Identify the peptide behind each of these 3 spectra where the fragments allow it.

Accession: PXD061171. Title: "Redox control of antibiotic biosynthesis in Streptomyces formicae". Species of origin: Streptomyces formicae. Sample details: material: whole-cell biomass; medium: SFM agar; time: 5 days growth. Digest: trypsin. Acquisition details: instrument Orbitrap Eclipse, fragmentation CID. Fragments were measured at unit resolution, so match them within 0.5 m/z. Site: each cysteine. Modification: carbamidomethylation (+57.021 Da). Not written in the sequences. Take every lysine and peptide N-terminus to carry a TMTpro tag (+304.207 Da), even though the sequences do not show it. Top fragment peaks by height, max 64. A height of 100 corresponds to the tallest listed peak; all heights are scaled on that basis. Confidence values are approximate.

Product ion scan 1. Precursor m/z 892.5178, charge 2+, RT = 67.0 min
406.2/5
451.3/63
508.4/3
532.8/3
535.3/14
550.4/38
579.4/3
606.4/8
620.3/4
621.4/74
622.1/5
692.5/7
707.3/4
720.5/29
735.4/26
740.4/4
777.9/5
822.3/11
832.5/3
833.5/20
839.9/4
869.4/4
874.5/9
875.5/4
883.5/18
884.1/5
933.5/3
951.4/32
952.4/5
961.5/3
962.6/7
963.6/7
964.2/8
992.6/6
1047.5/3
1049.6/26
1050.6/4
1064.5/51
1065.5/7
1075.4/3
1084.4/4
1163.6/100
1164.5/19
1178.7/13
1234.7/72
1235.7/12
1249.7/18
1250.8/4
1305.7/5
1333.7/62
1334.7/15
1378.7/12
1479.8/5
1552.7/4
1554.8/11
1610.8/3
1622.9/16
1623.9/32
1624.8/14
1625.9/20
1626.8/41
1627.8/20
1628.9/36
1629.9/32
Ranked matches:
#1 TEAESELVAVK: almost certain, 99%
Labelled peaks:
451.3	y1
550.4	y2
621.4	y3
720.5	y4
833.5	y5
962.6	y6
1049.6	y7
1178.7	y8
1249.7	y9
1378.7	y10
406.2	b1
535.3	b2
606.4	b3
735.4	b4
822.3	b5
951.4	b6
1064.5	b7
1163.6	b8
1234.7	b9
1333.7	b10
933.5	b6-H2O
1047.5	b7-NH3
707.3	a4
1305.7	a10
883.5	prec-H2O²⁺
952.4	b6 13C
1050.6	y7 13C
1065.5	b7 13C
1164.5	b8 13C
1235.7	b9 13C
1250.8	y9 13C
1334.7	b10 13C

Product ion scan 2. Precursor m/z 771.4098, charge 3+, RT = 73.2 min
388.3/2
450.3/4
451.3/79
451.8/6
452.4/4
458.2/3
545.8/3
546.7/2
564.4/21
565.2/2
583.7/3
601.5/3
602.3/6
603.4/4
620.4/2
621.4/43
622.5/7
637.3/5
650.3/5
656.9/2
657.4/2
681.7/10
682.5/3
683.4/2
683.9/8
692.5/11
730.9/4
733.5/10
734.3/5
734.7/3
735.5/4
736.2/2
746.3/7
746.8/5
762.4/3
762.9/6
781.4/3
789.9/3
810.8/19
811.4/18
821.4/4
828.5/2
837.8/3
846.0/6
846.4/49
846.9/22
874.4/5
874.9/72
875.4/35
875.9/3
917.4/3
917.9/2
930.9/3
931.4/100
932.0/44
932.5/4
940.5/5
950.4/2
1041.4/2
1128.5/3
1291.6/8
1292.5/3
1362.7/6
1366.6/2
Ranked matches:
#1 TELYETSYAEEAGIK: more likely than not, 65%
#2 TEIYETSYAEEAGIK: less likely, 30%
Labelled peaks (best match):
451.3	y1
564.4	y2
621.4	y3
692.5	y4
821.4	y5
940.5	b5
1128.5	b7
1291.6	b8
1362.7	b9
681.7	b9²⁺
746.3	b10²⁺
810.8	b11²⁺
846.4	b12²⁺
874.9	b13²⁺
931.4	b14²⁺
637.3	b8-H2O²⁺
620.4	a3
565.2	y2 13C
622.5	y3 13C
1292.5	b8 13C

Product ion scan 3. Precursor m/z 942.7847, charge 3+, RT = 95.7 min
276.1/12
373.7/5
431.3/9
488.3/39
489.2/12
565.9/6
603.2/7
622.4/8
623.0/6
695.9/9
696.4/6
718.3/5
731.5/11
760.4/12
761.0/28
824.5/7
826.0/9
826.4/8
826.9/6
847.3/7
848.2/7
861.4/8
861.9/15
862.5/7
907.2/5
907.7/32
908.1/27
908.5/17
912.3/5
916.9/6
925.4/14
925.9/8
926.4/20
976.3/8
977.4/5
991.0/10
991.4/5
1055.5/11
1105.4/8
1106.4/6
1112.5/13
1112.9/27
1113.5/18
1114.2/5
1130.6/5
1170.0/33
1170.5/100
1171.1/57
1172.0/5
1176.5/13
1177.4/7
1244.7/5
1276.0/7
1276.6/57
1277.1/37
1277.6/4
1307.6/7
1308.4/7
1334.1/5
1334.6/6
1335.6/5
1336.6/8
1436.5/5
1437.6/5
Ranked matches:
#1 GRIDDLGVLFEMAEEEDDPDTR: almost certain, 99%
Labelled peaks:
276.1	y2
488.3	y4
603.2	y5
718.3	y6
847.3	y7
976.3	y8
1105.4	y9
1176.5	y10
1307.6	y11
1436.5	y12
431.3	b5²⁺
1130.6	b8
565.9	b8²⁺
622.4	b9²⁺
695.9	b10²⁺
760.4	b11²⁺
826.0	b12²⁺
861.9	b13²⁺
926.4	b14²⁺
991.0	b15²⁺
1055.5	b16²⁺
1112.9	b17²⁺
1170.5	b18²⁺
1276.6	b20²⁺
489.2	y4 13C
977.4	y8 13C
1106.4	y9 13C
1177.4	y10 13C
1437.6	y12 13C